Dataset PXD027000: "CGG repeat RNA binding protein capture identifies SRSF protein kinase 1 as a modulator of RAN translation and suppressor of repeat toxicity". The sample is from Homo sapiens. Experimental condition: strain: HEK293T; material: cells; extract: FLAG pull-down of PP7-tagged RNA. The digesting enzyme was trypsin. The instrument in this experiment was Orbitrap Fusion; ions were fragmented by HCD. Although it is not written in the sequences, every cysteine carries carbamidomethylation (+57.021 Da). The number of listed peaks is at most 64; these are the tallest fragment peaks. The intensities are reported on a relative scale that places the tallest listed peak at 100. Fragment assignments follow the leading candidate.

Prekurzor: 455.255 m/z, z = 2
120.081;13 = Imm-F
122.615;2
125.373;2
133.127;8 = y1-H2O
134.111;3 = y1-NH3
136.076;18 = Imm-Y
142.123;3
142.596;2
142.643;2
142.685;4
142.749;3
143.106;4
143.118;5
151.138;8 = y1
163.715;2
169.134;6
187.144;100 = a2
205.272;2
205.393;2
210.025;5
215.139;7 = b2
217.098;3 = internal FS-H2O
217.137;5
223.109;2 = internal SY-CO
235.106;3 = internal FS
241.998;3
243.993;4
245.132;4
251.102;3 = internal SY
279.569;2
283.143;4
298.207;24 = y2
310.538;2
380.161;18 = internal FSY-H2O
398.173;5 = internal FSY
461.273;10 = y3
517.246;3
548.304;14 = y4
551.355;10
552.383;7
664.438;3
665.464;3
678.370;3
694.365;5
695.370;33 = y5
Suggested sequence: TIFSYFK(+4.03) (0.99)
Mods: a SILAC label on K7 | Chemical formula: C46H60[2H]4N8O11 | Calculated mass: 908.4946 Da | Backbone bonds with an ion: 5 of 6 | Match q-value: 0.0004 | Protein: Probable ATP-dependent RNA helicase DDX41 (DDX41, Q9UJV9) | Observed mass: 908.495 Da | Residues whose order the peaks leave open: T1-I2